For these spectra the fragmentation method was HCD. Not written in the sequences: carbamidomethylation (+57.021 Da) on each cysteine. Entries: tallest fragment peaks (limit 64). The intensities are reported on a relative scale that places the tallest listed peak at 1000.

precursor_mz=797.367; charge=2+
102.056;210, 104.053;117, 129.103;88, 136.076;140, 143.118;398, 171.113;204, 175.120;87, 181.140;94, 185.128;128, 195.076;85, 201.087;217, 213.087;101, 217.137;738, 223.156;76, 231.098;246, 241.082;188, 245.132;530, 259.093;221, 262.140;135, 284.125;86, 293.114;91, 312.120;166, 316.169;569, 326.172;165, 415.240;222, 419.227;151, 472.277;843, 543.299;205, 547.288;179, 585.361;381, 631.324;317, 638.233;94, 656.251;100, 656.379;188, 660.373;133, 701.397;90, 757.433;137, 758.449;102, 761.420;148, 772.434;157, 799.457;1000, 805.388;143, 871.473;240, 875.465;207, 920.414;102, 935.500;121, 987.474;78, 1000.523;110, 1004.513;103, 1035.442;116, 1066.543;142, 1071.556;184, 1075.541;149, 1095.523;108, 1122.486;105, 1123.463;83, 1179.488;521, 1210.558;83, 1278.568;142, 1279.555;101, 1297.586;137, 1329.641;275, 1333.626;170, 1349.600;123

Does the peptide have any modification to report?
The answer is no.

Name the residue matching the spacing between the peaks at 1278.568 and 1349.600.
Peak-to-peak difference 71.032; matches alanine (A), residue mass 71.037.

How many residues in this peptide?
Peptide length = 16 residues.

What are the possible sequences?
MIAVGSDDSSPNAMAK (very strong)

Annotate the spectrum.
mz,ion
104.053,immonium M
129.103,y1-H2O
217.137,a2
245.132,b2
316.169,b3
415.240,b4
631.324,y6
805.388,y8
920.414,y9
1035.442,y10
1179.488,y12
1278.568,y13
1349.600,y14

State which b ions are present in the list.
b2, b3 and b4.

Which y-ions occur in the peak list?
y6, y8, y9, y10, y12, y13 and y14.

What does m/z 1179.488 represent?
Peak at m/z 1179.488, assigned y12: the last 12 residues (GSDDSSPNAMAK), charge 1+.

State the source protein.
Nucleoporin SEH1 (SEH1L, Q96EE3), residues 181 to 196.